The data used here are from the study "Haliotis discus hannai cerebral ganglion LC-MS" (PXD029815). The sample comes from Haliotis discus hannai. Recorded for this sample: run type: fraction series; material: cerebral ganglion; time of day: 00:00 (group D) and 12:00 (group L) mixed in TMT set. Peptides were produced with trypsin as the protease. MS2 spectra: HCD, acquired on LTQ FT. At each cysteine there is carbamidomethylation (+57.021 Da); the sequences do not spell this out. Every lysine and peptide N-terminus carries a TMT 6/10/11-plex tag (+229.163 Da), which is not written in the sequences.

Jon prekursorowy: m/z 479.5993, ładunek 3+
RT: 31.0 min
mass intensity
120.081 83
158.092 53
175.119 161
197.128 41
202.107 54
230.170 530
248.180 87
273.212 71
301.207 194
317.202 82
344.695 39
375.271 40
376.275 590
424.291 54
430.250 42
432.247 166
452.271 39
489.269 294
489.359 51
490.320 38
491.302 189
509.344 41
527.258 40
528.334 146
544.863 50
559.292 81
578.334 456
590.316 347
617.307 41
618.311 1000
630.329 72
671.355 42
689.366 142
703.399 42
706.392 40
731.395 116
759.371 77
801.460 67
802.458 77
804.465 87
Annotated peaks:
- 376.28: y1 +K
- 491.30: y2 +D
- 578.33: y3 +S
- 706.39: y4 +Q
- 301.21: b1 +A
- 432.25: b2 +M
- 489.27: b3 +G
- 618.31: b4 +E
- 731.40: b5 +L
- 689.37: y4-NH3
- 344.70: y4-H2O²⁺
- 801.46: y5-H2O
- 273.21: a1
- 590.32: a4
- 703.40: a5
- 230.17: intact tag
Best match: AMGELQSDK [99%]
Calculated monoisotopic mass: 1435.7747 Da
Precursor mass error: +1.0 ppm
Matched intensity: 73%
Source protein: Hemocyanin type 2 (A0A7R6MNQ8)
Location: 833-841
Stretches of unproven order: none